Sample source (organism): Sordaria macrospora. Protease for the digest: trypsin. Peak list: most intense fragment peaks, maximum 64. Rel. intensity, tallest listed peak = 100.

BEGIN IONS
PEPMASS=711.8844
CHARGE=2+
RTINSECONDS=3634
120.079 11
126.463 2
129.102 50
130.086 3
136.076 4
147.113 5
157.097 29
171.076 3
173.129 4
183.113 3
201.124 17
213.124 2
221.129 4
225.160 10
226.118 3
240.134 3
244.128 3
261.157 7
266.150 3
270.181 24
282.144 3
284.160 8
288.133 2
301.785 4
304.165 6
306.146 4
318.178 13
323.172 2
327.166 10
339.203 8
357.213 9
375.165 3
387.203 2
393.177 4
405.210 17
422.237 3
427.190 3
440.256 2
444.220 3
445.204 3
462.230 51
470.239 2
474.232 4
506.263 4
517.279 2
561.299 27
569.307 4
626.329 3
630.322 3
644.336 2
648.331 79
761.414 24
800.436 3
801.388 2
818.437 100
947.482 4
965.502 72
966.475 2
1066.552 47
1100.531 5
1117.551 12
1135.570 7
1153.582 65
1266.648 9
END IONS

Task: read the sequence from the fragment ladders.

The precursor m/z of 711.8844 at charge 2+ translates to a neutral mass of 1421.754 Da.

The y series goes from the C-terminus, and its starting value is water plus a proton (19.018):
y1 147.113: +128.095 = K
y2 261.157: +114.044 = N
y3 318.178: +57.021 = G
y4 405.210: +87.032 = S
y5 462.230: +57.020 = G
y6 561.299: +99.069 = V
y7 648.331: +87.032 = S
y8 761.414: +113.083 = L/I
y9 818.437: +57.023 = G
y10 965.502: +147.065 = F
y11 1066.552: +101.050 = T
y12 1153.582: +87.030 = S
Delta (MH+ - last y): 269.18 = maybe L/I + R; order not shown

Take a proton (1.007) as the start and read the b series from the N-terminus:
b(n) 157.097: +156.090 = maybe R, or G + V; order not shown
b(n) 270.181: +113.084 = L/I
b(n) 357.213: +87.032 = S

These steps get as far as <gap 156.090>LSTFGLSVGSGNK, leaving the gaps open. Leu and Ile weigh the same, so both are written L.

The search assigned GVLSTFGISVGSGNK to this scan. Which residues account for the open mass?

156.090: GV, 156.090 by calculation
The whole peptide comes to 1421.751 Da, against 1421.754 measured.

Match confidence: high
Ion assignments: 818.437 is y9 | 648.331 is y7 | 965.502 is y10 | 1153.582 is y12 | 462.230 is y5 | 129.102 is a2 | 1066.552 is y11 | 157.097 is b2 | 561.299 is y6 | 761.414 is y8 | 270.181 is b3 | 201.124 is internal LS | 405.210 is y4 | 318.178 is y3 | 120.079 is immonium F | 357.213 is b4 | 339.203 is b4-18 | 1135.570 is y12-18 | 261.157 is y2 | 147.113 is y1 | 173.129 is internal LS-28 | 393.177 is internal STFG | 306.146 is internal TFG | 244.128 is y2-17 | 183.113 is internal LS-18 | 130.086 is y1-17 | 444.220 is y5-18 | 445.204 is y5-17 | 630.322 is y7-18 | 644.336 is b7-18 | 440.256 is b5-18 | 387.203 is y4-18 | 288.133 is internal TFG-18